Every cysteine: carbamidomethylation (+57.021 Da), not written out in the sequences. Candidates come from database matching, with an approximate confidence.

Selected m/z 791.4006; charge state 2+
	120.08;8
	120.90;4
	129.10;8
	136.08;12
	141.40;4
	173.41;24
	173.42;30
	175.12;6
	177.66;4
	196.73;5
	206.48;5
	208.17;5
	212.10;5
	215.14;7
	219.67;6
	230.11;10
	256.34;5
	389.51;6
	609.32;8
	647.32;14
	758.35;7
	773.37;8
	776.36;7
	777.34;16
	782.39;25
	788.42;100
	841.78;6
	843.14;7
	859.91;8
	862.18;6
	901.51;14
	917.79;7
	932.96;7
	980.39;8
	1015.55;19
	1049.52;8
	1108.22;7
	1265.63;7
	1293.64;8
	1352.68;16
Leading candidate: QTSSYNIPASASISR
Certainty: very likely, 90%
Chemical formula: C66H108N20O25 | Calculated monoisotopic mass: 1580.7794 Da | Precursor mass error: +4.5 ppm | Explained intensity: 49% | Backbone bonds with an ion: 5 of 14 | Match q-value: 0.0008 | Protein match: Plexin-A2 (PLXNA2, O75051) | Neutral mass: 1580.787 Da
Marked peaks: imm. Y at 136.08 | y1 at 175.12 | b2-H2O at 212.10 | b2 at 230.11 | b7-H2O at 776.36 | b7-NH3 at 777.34 | precursor-H2O 2+ at 782.39 | y8 at 788.42 | y9 at 901.51 | y10 at 1015.55 | y13 at 1352.68

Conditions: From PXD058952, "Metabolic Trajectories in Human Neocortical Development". The sample was sourced from Homo sapiens. Proteins were digested with trypsin. For these measurements the instrument was Orbitrap Fusion and fragmentation was done by HCD.